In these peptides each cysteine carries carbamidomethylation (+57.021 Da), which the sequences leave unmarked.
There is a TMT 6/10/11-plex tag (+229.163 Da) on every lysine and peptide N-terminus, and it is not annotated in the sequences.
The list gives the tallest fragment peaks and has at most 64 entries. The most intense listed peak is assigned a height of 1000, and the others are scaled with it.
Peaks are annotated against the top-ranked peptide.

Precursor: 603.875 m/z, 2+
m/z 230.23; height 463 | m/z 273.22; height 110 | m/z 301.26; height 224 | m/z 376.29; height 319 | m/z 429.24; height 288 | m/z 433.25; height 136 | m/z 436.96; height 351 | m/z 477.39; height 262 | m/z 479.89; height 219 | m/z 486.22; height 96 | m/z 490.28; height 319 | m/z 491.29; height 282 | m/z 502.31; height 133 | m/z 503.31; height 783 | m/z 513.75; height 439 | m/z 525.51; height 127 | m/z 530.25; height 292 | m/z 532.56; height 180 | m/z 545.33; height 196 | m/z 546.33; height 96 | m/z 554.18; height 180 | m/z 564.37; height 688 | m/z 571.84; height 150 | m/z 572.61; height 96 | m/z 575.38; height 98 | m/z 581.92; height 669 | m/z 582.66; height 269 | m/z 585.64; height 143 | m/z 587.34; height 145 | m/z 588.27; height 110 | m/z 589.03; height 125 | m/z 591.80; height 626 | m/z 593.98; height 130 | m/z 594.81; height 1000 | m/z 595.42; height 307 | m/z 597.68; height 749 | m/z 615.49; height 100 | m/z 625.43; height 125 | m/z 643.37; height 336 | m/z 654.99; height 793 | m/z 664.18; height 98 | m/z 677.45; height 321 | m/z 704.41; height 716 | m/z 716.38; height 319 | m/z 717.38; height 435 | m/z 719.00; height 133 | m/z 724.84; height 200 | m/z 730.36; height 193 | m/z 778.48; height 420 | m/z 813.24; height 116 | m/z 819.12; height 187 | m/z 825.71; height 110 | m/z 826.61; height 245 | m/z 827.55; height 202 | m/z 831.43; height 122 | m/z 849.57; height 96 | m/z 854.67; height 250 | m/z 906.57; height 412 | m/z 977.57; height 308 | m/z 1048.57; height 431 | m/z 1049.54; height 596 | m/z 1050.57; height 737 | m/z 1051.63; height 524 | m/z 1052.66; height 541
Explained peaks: y1 (376.29), y2 (477.39), y3 (564.37), y4 (677.45), y5 (778.48), y6 (906.57), b1 (301.26), b2 (429.24), b3 (530.25), b4 (643.37), b5 (730.36), b6 (831.43), b4-H2O (625.43), a1 (273.22), a3 (502.31), prec-H2O++ (594.81)
Suggested sequence: AQTISTK (prob. 99%)
Modified residues: only the fixed ones
Elemental formula: C47[13C]8H97N11[15N]2O16
Bond coverage: 6 of 6
Taxon: Rattus norvegicus
Measured neutral mass: 1205.735 Da
Cleavage: one end was not made by the enzyme
Residues the ladder does not order: none

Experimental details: The sample originates from Rattus norvegicus. Sample details: strain: Han Wistar (RjHan:WI); time: 12 weeks on diet; diet: CDAA and CSAA animals mixed in one TMT plex. Digestion enzyme: trypsin. Instrument: Orbitrap Fusion Lumos, CID. MS2 resolution: low (0.5 m/z tolerance).